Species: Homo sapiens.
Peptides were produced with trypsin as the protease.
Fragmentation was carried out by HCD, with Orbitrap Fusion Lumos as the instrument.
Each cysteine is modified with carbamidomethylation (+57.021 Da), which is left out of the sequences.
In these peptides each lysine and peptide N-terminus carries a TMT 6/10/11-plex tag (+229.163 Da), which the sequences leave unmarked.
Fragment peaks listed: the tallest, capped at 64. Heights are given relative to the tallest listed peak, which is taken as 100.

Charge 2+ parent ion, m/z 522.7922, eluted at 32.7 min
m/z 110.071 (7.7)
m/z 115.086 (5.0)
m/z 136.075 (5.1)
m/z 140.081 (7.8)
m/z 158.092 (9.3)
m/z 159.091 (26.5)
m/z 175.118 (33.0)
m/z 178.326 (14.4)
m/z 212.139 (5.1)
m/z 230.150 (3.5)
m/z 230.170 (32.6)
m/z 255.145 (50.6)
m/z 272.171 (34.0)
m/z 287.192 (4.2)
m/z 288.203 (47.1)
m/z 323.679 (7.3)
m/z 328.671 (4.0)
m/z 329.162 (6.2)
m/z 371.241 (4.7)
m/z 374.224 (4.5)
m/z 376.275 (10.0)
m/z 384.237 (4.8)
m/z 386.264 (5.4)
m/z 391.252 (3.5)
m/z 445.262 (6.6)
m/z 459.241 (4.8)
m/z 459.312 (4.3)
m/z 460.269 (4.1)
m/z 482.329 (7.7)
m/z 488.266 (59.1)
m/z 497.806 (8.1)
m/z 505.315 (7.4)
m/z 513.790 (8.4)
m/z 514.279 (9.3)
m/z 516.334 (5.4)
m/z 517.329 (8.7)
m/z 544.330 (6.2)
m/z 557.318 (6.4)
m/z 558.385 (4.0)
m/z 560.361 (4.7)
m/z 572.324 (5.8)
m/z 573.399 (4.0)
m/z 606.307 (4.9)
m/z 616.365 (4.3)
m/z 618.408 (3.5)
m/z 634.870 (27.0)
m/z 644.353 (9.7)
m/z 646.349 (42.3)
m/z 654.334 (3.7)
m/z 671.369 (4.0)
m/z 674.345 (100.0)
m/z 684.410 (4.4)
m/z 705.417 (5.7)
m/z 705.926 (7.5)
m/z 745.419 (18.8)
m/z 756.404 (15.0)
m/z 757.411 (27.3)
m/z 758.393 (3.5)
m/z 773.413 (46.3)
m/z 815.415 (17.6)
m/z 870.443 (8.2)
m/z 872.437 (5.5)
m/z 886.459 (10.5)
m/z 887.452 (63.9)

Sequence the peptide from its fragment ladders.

Neutral mass 1043.570 Da (precursor m/z 522.7922, 2+).

From a start of water plus a proton (19.018), the y ions read from the C-terminal end:
y1 175.118: +156.100 = R
y2 272.171: +97.053 = P
y3 371.241: +99.070 = V
y4 557.318: +186.077 = W
y6 758.393: +201.075 = a gap that may be N + S (this step gives no order)
Gap from the last y ion to MH+: 286.18 = G with the terminal +229.16

Beginning at a proton (1.007), read the b ions from the N-terminus:
b1 287.192: +286.185 = G with the terminal +229.16
b2 374.224: +87.032 = S
b3 488.266: +114.042 = N
b4 674.345: +186.079 = W
b5 773.413: +99.068 = V
Whole peptide (MH+, less water) minus the last b ion: 253.15 = a gap that may be P + R (this step gives no order)

The matched peptide reads GSNWVPR and has a calculated mass of 1043.572 Da.

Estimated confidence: 0.99
Assigned peaks: y1-NH3 158.092 | imm. W 159.091 | y1 175.118 | whole tag 230.170 | y2-NH3 255.145 | y2 272.171 | b1 287.192 | y3 371.241 | b2 374.224 | a3 460.269 | b3 488.266 | precursor-H2O++ 513.790 | precursor-NH3++ 514.279 | y4 557.318 | a4 646.349 | y5-NH3 654.334 | b4 674.345 | a5 745.419 | y6 758.393 | b5 773.413